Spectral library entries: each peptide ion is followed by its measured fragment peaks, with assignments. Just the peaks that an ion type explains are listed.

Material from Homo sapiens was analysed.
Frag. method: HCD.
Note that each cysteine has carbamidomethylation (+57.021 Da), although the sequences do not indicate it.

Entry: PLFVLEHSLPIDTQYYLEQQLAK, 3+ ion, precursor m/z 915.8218
147.113	17 y1
183.149	59 a2
211.144	39 b2
218.149	18 y2
230.113	15 internal TQ
243.132	12 internal LE
326.170	30 internal PID
331.233	13 y3
358.211	20 b3
457.282	14 b4
459.292	13 y4
462.251	12 b8²⁺
555.276	21 internal PIDTQ
567.321	12 b10²⁺
587.353	25 y5
681.379	20 b12²⁺
699.409	19 b6
716.394	55 y6
731.902	14 b13²⁺
829.480	68 y7
836.466	27 b7
855.450	13 y14²⁺
877.457	13 b15²⁺
895.497	20 a8
905.485	22 b8-H2O
923.498	32 b8
992.541	92 y8
1018.573	62 b9-H2O
1036.583	100 b9
1155.604	82 y9
1246.712	25 b11
1266.634	11 y10-NH3
1283.662	17 y10
1361.751	21 b12
1384.725	13 y11
1444.766	21 b13-H2O
1499.741	17 y12
1709.886	15 y14
Probability: 0.99

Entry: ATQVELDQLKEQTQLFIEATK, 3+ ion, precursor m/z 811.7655
120.081	40 F immonium
129.102	46 y1-H2O
130.087	10 y1-NH3
145.097	13 a2
147.113	14 y1
155.082	50 b2-H2O
173.092	12 b2
201.123	15 internal VE-CO
212.103	20 internal TQ-H2O
229.119	12 internal VE
230.114	32 internal TQ
244.092	16 internal DQ
248.160	16 y2
283.141	100 b3-H2O
301.150	52 b3
319.198	40 y3
339.165	11 internal QVE-H2O
357.176	43 internal QVE
448.239	50 y4
470.260	10 internal QVEL
561.322	58 y5
708.391	83 y6
718.388	35 y12²⁺
774.934	16 y13²⁺
830.451	16 y14-NH3²⁺
896.484	15 y15²⁺
949.541	35 y8
953.015	20 y16²⁺
953.518	36 y16²⁺ iso1
1008.526	33 y17-H2O²⁺
1017.543	44 y17²⁺
1050.570	42 y9
1067.071	36 y18²⁺
1122.587	40 y19-NH3²⁺
1307.683	54 y11
Probability: 0.99

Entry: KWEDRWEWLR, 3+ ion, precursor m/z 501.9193
102.056	8 E immonium
158.093	6 b2²⁺
159.092	22 W immonium
175.119	28 y1
288.203	4 y2
473.256	14 y6²⁺
474.284	9 y3
496.246	17 prec-NH3³⁺
530.771	21 y7²⁺
586.286	4 y8-H2O²⁺
587.260	2 internal WEDR
595.291	39 y8²⁺
679.822	2 y9-NH3²⁺
680.320	2 y9-NH3²⁺ iso1
688.331	100 y9²⁺
789.403	6 y5
1043.505	2 y7-NH3
Probability: 0.99

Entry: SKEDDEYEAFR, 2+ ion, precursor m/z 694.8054
158.093	6 y1-NH3
175.120	45 y1
198.125	5 b2-H2O
199.109	11 b2-NH3
216.136	40 b2
322.189	18 y2
327.168	9 b3-H2O
345.179	14 b3
393.226	34 y3
522.273	11 y4
685.330	51 y5
814.374	46 y6
929.406	53 y7
1044.431	80 y8
1155.472	16 y9-H2O
1173.483	100 y9
Probability: 0.99